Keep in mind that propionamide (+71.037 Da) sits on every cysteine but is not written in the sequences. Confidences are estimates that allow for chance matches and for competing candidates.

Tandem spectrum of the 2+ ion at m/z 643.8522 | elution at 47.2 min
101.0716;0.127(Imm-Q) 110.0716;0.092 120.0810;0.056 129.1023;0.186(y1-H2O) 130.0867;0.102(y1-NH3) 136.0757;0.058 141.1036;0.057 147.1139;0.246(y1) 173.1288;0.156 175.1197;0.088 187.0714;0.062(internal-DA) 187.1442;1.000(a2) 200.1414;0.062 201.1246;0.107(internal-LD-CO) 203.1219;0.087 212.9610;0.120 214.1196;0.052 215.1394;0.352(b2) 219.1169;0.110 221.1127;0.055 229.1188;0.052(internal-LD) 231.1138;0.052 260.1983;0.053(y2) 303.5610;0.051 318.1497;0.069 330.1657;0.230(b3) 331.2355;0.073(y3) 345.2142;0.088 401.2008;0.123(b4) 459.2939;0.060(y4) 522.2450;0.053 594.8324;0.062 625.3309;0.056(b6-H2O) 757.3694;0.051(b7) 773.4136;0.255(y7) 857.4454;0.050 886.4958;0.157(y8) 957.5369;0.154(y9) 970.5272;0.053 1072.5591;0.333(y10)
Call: TLDALENAQAIK (0.99)
Formula: C55H95N15O20 | Explained intensity: 72% | Bond coverage: 9 of 11 | Protein: NLR family member X1 (NLRX1, A7MB19) | Location: 646-657 | Protein's organism: Bos taurus

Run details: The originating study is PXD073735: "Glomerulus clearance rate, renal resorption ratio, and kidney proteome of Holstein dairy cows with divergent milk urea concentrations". Sample: Bos taurus. Sample conditions: strain: German Holstein; material: kidney cortex and medulla; medium: total mixed ration, 15% crude protein. For digestion, trypsin was used. MS used: Q Exactive HF.